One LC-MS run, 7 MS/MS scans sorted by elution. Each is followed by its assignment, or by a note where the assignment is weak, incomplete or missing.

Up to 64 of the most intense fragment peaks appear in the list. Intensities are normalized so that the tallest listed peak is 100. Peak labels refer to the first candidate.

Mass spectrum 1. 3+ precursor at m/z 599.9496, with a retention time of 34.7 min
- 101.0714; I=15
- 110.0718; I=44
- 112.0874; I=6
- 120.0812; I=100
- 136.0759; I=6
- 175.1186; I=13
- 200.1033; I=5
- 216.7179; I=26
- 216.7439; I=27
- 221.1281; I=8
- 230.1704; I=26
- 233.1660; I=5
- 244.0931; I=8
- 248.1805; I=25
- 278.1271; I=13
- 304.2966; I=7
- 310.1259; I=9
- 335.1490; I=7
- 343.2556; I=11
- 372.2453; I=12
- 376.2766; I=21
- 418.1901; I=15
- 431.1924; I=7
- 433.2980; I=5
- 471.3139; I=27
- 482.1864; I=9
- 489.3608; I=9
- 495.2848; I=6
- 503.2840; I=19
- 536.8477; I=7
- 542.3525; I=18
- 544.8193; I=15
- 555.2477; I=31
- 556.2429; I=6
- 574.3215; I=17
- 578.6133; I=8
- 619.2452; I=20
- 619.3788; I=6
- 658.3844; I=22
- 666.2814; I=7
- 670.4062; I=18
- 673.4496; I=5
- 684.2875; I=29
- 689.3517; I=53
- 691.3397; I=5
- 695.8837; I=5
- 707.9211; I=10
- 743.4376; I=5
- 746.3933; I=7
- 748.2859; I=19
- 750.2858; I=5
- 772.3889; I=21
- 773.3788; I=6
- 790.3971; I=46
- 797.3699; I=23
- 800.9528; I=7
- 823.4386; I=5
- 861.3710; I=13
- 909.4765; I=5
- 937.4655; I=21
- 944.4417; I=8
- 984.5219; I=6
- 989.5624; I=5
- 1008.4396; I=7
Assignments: 175.1186 y1 +R, 335.1490 y2 +C[Carbamidomethyl], 482.1864 y3 +M[Oxidation], 619.2452 y4 +H, 310.1259 y4^2+, 748.2859 y5 +E, 861.3710 y6 +L, 431.1924 y6^2+, 1008.4396 y7 +F, 555.2477 y8^2+ +T, 372.2453 b2 +[TMT6plex]-AA, 503.2840 b3 +M, 574.3215 b4 +A, 689.3517 b5 +D, 790.3971 b6 +T, 937.4655 b7 +F, 418.1901 y3-CH4SO, 278.1271 y4-CH4SO^2+, 684.2875 y5-CH4SO, 797.3699 y6-CH4SO, 944.4417 y7-CH4SO, 772.3889 b6-H2O, 909.4765 a7, 578.6133 parent-CH4SO^3+, 110.0718 immonium H, 112.0874 immonium R-NH3, 120.0812 immonium F, 230.1704 intact tag
Candidates:
1. [TMT6plex]-AAMADTFLEHM[Oxidation]C[Carbamidomethyl]R (very strong)
Calculated monoisotopic mass: 1796.8211 Da | Backbone bonds with an ion: 11 of 12 | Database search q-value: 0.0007 | Precursor neutral mass: 1796.827 Da | Specificity: one end was not made by the enzyme | Residues whose order the peaks leave open: A1-A2

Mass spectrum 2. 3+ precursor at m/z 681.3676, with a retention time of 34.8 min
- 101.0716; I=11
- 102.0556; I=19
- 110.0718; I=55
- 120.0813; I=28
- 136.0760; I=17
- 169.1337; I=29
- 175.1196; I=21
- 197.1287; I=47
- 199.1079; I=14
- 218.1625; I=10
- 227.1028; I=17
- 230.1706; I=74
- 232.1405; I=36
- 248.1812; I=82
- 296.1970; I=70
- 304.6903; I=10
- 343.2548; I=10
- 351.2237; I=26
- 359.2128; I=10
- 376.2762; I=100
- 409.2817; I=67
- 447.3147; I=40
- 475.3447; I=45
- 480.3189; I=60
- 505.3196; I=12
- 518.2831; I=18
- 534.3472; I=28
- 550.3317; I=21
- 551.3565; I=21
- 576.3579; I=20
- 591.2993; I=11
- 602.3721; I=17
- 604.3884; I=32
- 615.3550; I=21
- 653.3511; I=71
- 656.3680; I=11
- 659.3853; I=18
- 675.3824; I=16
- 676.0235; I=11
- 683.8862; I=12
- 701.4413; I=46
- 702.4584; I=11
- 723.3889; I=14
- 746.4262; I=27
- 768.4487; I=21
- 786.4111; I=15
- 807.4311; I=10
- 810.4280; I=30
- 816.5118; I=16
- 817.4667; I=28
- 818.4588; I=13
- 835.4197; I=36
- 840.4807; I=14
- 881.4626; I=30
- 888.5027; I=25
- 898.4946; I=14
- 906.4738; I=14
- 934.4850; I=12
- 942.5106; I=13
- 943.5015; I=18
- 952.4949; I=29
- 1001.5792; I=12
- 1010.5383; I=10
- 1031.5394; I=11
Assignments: 376.2762 y1 +K[TMT6plex], 447.3147 y2 +A, 534.3472 y3 +S, 768.4487 y5 +SF, 1010.5383 y7 +NQ, 675.3824 b5, 835.4197 b6 +C[Carbamidomethyl], 1031.5394 b8 +PV, 101.0716 immonium Q, 120.0813 immonium F, 230.1706 intact tag
Candidates:
1. [TMT6plex]-ASLSSC[Carbamidomethyl]PVNQSFSAK[TMT6plex] isolated at M+1 (very strong)
Calculated monoisotopic mass: 2040.0716 Da | Backbone bonds with an ion: 7 of 14 | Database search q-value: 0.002 | Precursor neutral mass: 2041.081 Da (M+1 peak) | Residues whose order the peaks leave open: A1-S5, P7-V8, N9-Q10, S11-F12

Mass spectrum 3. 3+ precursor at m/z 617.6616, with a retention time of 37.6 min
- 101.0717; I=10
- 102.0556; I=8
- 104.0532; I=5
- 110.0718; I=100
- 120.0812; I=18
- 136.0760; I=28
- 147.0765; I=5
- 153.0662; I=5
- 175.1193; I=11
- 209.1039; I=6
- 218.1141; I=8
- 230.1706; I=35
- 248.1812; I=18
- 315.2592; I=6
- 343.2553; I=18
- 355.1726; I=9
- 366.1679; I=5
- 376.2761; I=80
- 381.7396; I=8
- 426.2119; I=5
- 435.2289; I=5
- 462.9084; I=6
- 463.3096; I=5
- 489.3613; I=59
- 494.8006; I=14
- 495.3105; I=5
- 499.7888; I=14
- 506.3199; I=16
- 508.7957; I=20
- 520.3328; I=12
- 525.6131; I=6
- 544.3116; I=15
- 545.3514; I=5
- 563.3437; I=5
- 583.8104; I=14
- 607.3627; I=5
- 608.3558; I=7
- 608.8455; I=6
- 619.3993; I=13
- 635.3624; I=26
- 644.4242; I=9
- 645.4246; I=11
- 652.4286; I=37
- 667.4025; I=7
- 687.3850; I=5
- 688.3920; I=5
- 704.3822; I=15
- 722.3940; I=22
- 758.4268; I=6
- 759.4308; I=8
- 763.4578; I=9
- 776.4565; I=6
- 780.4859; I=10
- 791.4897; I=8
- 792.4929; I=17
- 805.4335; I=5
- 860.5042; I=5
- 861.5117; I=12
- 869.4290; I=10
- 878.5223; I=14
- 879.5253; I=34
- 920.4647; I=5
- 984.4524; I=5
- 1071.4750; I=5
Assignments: 376.2761 y1 +K[TMT6plex], 489.3613 y2 +L, 652.4286 y3 +Y, 780.4859 y4 +Q, 343.2553 b1 +[TMT6plex]-L, 506.3199 b2 +Y, 635.3624 b3 +E, 722.3940 b4 +S, 869.4290 b5 +M[Oxidation], 984.4524 b6 +N[Deamidated], 763.4578 y4-NH3, 704.3822 b4-H2O, 805.4335 b5-CH4SO, 920.4647 b6-CH4SO, 315.2592 a1, 607.3627 a3, 101.0717 immonium Q, 102.0556 immonium E, 104.0532 immonium M, 136.0760 immonium Y, 230.1706 intact tag
Candidates:
1. [TMT6plex]-LYESM[Oxidation]N[Deamidated]SQYLK[TMT6plex] (very strong)
Calculated monoisotopic mass: 1849.9537 Da | Backbone bonds with an ion: 10 of 10 | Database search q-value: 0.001 | Precursor neutral mass: 1849.963 Da | Residues whose order the peaks leave open: none

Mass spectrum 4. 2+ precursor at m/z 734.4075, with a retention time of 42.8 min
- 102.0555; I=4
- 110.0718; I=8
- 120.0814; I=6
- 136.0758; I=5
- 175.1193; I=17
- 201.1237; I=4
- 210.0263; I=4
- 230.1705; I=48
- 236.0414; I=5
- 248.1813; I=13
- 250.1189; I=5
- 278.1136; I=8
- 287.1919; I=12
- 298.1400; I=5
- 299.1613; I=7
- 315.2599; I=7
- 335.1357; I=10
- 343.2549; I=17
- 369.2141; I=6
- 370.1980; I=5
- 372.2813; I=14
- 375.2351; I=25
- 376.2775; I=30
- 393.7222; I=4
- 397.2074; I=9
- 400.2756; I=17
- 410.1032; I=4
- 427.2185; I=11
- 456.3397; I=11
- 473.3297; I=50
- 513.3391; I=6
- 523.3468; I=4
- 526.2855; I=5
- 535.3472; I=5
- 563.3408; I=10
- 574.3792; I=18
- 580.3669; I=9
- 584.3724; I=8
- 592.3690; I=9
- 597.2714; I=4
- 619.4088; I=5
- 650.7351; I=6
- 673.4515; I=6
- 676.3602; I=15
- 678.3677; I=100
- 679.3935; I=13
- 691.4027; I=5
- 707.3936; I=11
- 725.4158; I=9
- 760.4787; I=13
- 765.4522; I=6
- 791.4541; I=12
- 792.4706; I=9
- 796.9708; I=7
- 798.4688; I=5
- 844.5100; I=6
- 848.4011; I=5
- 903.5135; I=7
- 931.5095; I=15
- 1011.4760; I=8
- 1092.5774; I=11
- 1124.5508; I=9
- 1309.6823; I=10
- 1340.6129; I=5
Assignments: 175.1193 y1 +R, 375.2351 y3 +SL, 676.3602 y6 +SVD, 1011.4760 y9 +YGD, 1124.5508 y10 +L, 343.2549 b1 +[TMT6plex]-L, 456.3397 b2 +L, 619.4088 b3 +Y, 791.4541 b5 +GD, 1092.5774 b8 +SVD, 315.2599 a1, 136.0758 immonium Y, 230.1705 intact tag
Candidates:
1. [TMT6plex]-LLYGDSVDSLR isolated at M+1 (very strong)
Calculated monoisotopic mass: 1465.7979 Da | Backbone bonds with an ion: 6 of 10 | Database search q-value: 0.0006 | Precursor neutral mass: 1466.800 Da (M+1 peak) | Residues whose order the peaks leave open: G4-D5, S6-D8, S9-L10

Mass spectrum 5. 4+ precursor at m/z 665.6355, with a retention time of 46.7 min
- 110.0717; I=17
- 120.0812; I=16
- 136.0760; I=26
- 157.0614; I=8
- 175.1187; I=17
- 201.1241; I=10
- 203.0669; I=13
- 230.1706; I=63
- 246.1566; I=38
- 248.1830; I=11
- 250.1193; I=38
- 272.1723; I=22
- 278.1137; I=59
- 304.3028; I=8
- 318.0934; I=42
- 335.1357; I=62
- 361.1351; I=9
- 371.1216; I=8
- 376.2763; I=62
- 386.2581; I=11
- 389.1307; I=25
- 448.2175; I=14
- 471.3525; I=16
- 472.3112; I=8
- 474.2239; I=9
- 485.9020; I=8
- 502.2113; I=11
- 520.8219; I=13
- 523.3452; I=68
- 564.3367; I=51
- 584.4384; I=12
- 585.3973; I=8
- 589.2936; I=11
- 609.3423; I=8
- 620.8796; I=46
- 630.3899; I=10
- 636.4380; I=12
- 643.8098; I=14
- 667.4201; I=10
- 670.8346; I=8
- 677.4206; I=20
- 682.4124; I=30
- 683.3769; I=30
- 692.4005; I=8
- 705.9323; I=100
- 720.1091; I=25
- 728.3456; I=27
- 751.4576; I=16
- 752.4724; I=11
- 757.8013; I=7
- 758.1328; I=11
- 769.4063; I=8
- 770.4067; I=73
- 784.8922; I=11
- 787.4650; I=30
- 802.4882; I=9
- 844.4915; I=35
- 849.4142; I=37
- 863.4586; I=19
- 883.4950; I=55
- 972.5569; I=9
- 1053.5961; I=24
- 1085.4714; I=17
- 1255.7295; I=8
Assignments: 376.2763 y1 +K[TMT6plex], 520.8219 y4^2+ +C[Carbamidomethyl]FK[TMT6plex], 564.3367 y5^2+ +S, 620.8796 y6^2+ +L, 677.4206 y7^2+ +L, 705.9323 y8^2+ +G, 787.4650 y9^2+ +Y, 844.4915 y10^2+ +N, 682.4124 y11^3+ +K[TMT6plex], 720.1091 y12^3+ +L, 757.8013 y13^3+ +L, 203.0669 b2 +SD, 318.0934 b3 +D, 389.1307 b4 +A, 502.2113 b5 +L, 972.5569 b7 +LK[TMT6plex], 371.1216 b4-H2O, 361.1351 a4, 474.2239 a5, 335.1357 int(NYG), 448.2175 int(NYGL), 584.4384 int(LLK[TMT6plex]), 585.3973 int(LK[TMT6plex]N), 120.0812 immonium F, 136.0760 immonium Y, 230.1706 intact tag, 758.1328 y13^3+ isotope
Candidates:
1. SDDALLK[TMT6plex]NYGLLSC[Carbamidomethyl]FK[TMT6plex]K[TMT6plex] (strong)
Calculated monoisotopic mass: 2658.5023 Da | Backbone bonds with an ion: 13 of 16 | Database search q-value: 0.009 | Precursor neutral mass: 2658.513 Da | Residues whose order the peaks leave open: S1-D2, C14-K16

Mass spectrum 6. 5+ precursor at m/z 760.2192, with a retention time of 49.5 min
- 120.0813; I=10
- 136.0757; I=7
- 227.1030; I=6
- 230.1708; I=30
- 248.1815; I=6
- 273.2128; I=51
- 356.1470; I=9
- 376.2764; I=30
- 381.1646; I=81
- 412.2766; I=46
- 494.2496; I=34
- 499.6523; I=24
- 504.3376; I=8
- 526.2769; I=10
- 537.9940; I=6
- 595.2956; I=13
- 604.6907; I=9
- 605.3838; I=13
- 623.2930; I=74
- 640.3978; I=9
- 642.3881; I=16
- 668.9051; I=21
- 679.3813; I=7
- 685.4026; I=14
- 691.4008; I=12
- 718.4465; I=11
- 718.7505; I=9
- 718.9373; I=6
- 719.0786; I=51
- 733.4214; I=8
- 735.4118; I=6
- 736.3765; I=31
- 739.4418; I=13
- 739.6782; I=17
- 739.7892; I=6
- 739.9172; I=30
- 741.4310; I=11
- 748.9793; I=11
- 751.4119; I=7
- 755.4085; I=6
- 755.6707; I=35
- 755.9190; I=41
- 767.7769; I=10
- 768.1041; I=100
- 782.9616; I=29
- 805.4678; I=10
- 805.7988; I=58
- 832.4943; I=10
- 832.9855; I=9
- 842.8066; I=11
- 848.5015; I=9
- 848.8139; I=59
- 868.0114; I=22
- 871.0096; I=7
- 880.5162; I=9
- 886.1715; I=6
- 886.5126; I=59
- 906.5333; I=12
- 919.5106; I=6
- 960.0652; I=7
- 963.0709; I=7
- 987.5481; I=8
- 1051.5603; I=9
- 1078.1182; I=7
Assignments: 376.2764 y1 +K[TMT6plex], 504.3376 y2 +Q, 605.3838 y3 +T, 1051.5603 y7, 526.2769 y7^2+, 640.3978 b8^2+, 668.9051 b9^2+ +G, 718.4465 b10^2+ +V, 782.9616 b11^2+ +E, 832.4943 b12^2+ +V, 868.0114 b13^2+ +A, 960.0652 b15^2+ +LA, 987.5481 y7-CH4SO, 230.1708 intact tag
Candidates:
1. [TMT6plex]-K[TMT6plex]GPAPELQGVEVALAPEELELDPMAM[Oxidation]TQK[TMT6plex] isolated at M+2 (weak)
2. [TMT6plex]-K[TMT6plex]GPAPELQGVEVALAPEELELDPM[Oxidation]AMTQK[TMT6plex] isolated at M+2 (very weak)
Localization is not certain.
Precursor neutral mass: 3796.060 Da (M+2 peak)

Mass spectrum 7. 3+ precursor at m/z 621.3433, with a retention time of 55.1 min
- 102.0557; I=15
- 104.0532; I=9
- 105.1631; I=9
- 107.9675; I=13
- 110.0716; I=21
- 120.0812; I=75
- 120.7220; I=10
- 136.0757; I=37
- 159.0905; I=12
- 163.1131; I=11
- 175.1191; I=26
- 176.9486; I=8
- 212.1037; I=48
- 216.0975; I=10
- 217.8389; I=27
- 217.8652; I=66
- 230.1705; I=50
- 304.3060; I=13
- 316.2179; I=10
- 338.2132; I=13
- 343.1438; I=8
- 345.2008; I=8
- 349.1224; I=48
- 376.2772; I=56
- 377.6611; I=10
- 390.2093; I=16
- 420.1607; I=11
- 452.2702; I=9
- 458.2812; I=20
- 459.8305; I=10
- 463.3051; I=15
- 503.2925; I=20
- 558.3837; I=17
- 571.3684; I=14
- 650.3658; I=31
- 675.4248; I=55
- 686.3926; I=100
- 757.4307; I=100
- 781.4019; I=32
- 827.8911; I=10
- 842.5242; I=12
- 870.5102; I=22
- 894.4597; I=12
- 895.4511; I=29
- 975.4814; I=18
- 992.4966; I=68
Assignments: 175.1191 y1 +R, 390.2093 y3 +NT, 503.2925 y4 +I, 650.3658 y5 +F, 781.4019 y6 +M, 895.4511 y7 +N, 992.4966 y8 +P, 345.2008 b1 +[TMT6plex]-D, 458.2812 b2 +L, 571.3684 b3 +L, 686.3926 b4 +N[Deamidated], 757.4307 b5 +A, 870.5102 b6 +L, 975.4814 y8-NH3, 842.5242 a6, 212.1037 int(PN), 216.0975 int(NT), 343.1438 int(PNM), 104.0532 immonium M, 120.0812 immonium F, 230.1705 intact tag
Candidates:
1. [TMT6plex]-DLLN[Deamidated]ALPNMFINTR (very strong)
Calculated monoisotopic mass: 1860.9971 Da | Backbone bonds with an ion: 12 of 13 | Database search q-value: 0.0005 | Precursor neutral mass: 1861.008 Da | Residues whose order the peaks leave open: N12-T13

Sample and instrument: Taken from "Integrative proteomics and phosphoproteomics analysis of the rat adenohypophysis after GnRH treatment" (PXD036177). The sample under study is from Rattus norvegicus. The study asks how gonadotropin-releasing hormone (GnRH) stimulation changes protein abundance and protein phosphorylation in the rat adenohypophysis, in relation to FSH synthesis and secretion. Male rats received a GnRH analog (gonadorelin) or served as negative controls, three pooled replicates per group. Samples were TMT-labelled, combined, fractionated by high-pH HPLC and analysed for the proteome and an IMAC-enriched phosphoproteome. Sample conditions: material: adenohypophysis; multiplexed conditions: negative control and GnRH (gonadorelin) treated. Digestion enzyme: trypsin. Peptides were fragmented with HCD and the spectra were recorded on Q Exactive HF.